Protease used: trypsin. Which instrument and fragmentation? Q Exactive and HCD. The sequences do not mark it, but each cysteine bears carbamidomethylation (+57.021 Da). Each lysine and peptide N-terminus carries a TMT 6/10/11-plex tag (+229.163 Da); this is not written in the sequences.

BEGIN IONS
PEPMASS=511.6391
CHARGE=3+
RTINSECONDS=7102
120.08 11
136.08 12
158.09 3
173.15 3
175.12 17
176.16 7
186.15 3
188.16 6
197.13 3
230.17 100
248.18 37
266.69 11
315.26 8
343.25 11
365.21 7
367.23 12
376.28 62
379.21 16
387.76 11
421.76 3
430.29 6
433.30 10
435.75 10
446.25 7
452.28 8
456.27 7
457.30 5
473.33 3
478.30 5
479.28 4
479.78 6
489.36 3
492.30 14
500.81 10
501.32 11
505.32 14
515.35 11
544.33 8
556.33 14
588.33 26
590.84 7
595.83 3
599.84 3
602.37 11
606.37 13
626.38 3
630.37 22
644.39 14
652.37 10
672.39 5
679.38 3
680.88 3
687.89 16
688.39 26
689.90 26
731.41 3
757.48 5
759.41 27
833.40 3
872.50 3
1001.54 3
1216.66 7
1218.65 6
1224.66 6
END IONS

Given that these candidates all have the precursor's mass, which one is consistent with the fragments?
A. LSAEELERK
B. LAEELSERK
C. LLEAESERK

A, sequence LSAEELERK.

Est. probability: 0.99
Fragment annotation: 230.17 (intact tag), 266.69 (y2 2+), 315.26 (a1), 343.25 (b1), 376.28 (y1), 387.76 (y4 2+), 430.29 (b2), 452.28 (y5 2+), 473.33 (a3), 501.32 (b3), 515.35 (y2-NH3), 595.83 (y8 2+), 602.37 (a4), 630.37 (b4), 644.39 (y3-NH3), 731.41 (a5), 757.48 (y4-NH3), 759.41 (b5), 872.50 (b6), 1001.54 (b7)